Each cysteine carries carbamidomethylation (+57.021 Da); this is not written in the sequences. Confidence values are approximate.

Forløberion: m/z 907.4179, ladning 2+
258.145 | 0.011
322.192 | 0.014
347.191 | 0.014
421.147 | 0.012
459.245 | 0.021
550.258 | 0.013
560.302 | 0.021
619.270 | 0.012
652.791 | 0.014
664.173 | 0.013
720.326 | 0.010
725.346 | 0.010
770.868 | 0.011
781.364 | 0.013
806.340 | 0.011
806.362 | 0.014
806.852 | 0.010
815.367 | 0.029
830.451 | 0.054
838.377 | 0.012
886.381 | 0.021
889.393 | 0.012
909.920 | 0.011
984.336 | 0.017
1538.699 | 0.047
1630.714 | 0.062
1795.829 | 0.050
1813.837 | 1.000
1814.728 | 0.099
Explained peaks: p+ 1813.837; b_15+ 1538.699; y_15++ 815.367; b_5+ 560.302; b_4+ 459.245; b_3+ 322.192; y_15-H2O++ 806.362; y_3+ 347.191; y_7+ 781.364; y_12-NH3++ 619.270; y_2-H2O+ 258.145; y_15-NH3++ 806.852
First choice: ALHHTGTEADADTFAEK (prob. 0.90)
Mods: none | Chemical formula: C77H116N22O29 | Share of listed intensity explained: 74% | Bond coverage: 7 of 16 | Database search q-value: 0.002 | Protein: M61 glycyl aminopeptidase (CCNA_02622, A0A0H3CCL1) | Residues: 217-233 | Termini: one end was not made by the enzyme | Residues the ladder does not order: A1-L2, G6-D10, A11-F14, E16-K17

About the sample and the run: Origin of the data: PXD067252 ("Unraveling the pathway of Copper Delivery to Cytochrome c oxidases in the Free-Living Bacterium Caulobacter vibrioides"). The sample derives from Caulobacter vibrioides NA1000. The sample: strain: NA1000; material: whole cells. The proteins underwent trypsin digestion. Run on timsTOF Pro.